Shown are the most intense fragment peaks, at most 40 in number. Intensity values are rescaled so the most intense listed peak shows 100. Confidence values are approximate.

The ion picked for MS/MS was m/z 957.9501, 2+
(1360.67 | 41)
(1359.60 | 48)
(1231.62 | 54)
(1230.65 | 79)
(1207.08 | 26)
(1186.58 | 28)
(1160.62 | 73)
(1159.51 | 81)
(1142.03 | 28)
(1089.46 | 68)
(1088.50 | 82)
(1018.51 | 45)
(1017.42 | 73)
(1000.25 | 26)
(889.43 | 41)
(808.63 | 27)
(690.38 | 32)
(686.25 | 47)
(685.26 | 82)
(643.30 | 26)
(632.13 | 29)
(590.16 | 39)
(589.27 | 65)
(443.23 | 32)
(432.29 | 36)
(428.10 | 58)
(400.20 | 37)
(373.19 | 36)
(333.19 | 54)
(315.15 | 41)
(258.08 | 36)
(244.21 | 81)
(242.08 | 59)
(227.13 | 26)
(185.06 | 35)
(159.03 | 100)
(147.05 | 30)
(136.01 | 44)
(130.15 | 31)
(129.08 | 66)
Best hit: (+42.01)-AAGWQEAAAQQAEEVSAR (prob. 99%)
Mods: acetylation on the N-terminus
Precursor mass error: -0.6 ppm
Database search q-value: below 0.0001
Observed mass: 1913.886 Da
What each peak is: 333.19 -> y3, 432.29 -> y4, 690.38 -> y6, 889.43 -> y8, 1017.42 -> y9, 1088.50 -> y10, 1159.51 -> y11, 1230.65 -> y12, 1359.60 -> y13, 185.06 -> b2, 242.08 -> b3, 428.10 -> b4, 685.26 -> b6, 400.20 -> a4, 159.03 -> immonium W, 686.25 -> b6 iso1, 1018.51 -> y9 iso1, 1089.46 -> y10 iso1, 1160.62 -> y11 iso1, 1231.62 -> y12 iso1, 1360.67 -> y13 iso1

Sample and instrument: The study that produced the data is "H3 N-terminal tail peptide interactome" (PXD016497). The sample was prepared from Xenopus laevis. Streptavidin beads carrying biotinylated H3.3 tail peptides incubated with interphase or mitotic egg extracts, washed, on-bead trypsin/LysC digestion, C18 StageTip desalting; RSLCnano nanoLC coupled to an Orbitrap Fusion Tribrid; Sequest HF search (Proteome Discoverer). Protease for the digest: trypsin. Fragmentation by HCD. The fragment scans are low resolution (about ±0.5 m/z).